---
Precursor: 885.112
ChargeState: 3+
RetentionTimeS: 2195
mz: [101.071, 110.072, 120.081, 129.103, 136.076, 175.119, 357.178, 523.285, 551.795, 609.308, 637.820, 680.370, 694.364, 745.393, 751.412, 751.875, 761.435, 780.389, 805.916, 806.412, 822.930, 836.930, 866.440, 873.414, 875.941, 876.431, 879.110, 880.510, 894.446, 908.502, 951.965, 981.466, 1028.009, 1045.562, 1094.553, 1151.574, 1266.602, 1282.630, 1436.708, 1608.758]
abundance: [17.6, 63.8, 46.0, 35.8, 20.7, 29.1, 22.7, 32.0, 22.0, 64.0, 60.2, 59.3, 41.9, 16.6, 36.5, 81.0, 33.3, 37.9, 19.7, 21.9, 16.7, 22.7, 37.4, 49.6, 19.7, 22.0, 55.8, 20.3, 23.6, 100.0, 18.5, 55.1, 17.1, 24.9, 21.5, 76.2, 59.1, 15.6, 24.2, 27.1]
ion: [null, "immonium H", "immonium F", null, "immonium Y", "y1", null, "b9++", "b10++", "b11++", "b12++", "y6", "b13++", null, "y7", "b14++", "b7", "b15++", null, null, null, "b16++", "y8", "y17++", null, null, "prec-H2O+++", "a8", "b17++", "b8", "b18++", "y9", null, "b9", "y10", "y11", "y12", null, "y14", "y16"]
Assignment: GRFSLSLFHGDGLDGLDDATYAVAR 0.99
PTMs: none
Calculated mass: 2652.2932 Da
Share of listed intensity explained: 85%
Protein match: Peptidase, M16 family, putative (DVU_2379, Q729H2)
Residues: 581-605
Taxon: Nitratidesulfovibrio vulgaris
Observed mass: 2652.314 Da

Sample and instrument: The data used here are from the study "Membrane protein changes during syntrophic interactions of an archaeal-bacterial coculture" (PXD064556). Organisms in this study: Nitratidesulfovibrio vulgaris str. Hildenborough and Methanococcus maripaludis S2. The sample: material: whole cells; medium: CCMA medium, anaerobic, 37 °C; time: stationary phase. The proteins underwent trypsin digestion. The peptide ions were fragmented by HCD; the mass spectrometer was Orbitrap Exploris 480.